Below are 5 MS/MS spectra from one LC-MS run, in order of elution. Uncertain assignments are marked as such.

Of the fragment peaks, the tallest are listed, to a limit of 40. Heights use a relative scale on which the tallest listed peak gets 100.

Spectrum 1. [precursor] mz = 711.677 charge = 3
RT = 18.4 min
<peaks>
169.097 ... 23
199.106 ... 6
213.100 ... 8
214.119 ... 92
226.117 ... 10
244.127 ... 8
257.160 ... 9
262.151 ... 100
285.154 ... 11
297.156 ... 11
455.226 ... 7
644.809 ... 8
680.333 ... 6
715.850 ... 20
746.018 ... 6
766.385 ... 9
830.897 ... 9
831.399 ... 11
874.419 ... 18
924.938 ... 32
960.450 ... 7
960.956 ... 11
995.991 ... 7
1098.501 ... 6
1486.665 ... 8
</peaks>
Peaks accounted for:
ion	m/z
y2 +SR	262.151
y12^2+	644.809
y13^2+ +A	680.333
y14^2+ +A	715.850
y15^2+ +T	766.385
y16^2+ +E	830.897
y17^2+ +S	874.419
y18^2+ +T	924.938
y19^2+ +A	960.450
y20^2+ +A	995.991
b3 +AAA	214.119
b4 +A	285.154
b6-18	455.226
a4	257.160
internal-PA	169.097
internal-AAT-18	226.117
internal-AAT	244.127
y16^2+ isotope	831.399
y19^2+ isotope	960.956
Best match: AAAATSETAAGTTQAEPARDSR (fairly confident)

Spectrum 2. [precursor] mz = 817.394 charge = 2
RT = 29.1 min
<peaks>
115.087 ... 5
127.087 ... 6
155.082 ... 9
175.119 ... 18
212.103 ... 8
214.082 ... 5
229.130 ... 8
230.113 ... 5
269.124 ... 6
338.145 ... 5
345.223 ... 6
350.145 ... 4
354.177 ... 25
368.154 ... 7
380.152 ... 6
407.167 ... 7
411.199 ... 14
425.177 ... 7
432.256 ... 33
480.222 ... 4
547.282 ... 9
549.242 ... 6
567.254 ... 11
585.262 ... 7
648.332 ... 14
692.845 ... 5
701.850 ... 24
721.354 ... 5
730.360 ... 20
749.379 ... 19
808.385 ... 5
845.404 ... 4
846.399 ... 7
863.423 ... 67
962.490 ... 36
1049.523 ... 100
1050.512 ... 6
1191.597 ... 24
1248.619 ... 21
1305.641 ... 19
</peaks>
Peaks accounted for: no assignments
Best match: no reliable match

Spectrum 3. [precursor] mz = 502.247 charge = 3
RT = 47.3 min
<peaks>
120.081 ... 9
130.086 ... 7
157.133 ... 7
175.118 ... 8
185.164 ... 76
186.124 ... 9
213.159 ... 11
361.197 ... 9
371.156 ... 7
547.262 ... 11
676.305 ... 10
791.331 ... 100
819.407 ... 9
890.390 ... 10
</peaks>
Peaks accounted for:
ion	m/z
y1 +R	175.118
y2 +W	361.197
y4 +GE	547.262
y5 +E	676.305
y6 +D	791.331
y7 +V	890.390
internal-LV-28	185.164
internal-LV	213.159
Best match: TGWRLVDEGEWR with an M+1 precursor (fairly confident)

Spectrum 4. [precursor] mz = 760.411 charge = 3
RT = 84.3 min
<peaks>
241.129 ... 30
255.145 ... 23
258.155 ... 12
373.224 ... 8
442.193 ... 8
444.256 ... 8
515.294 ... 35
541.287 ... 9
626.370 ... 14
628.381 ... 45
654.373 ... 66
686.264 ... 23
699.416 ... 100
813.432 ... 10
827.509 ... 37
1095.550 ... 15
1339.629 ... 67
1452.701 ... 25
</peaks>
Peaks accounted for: no assignments
Best match: no confident match

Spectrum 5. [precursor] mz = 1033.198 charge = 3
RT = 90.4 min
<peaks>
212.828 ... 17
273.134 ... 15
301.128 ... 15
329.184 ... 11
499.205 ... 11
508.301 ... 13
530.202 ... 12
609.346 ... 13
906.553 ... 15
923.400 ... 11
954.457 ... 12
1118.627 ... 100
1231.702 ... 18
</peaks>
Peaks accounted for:
ion	m/z
y4	508.301
y5 +T	609.346
y8 +LAI	906.553
y10 +PD	1118.627
y11 +L	1231.702
b3 +ITN	329.184
internal-NW-28	273.134
internal-NW	301.128
internal-NWND	530.202
Best match: ITNWNDPAIAEDNPDAKLPDLAITPVHR with an M+1 precursor (tentative)

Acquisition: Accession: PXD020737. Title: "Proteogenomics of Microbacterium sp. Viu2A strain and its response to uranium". The analysed material came from Microbacterium sp. Sample conditions: strain: Viu2A. Proteolytic enzyme: trypsin. Instrument used: Q Exactive HF.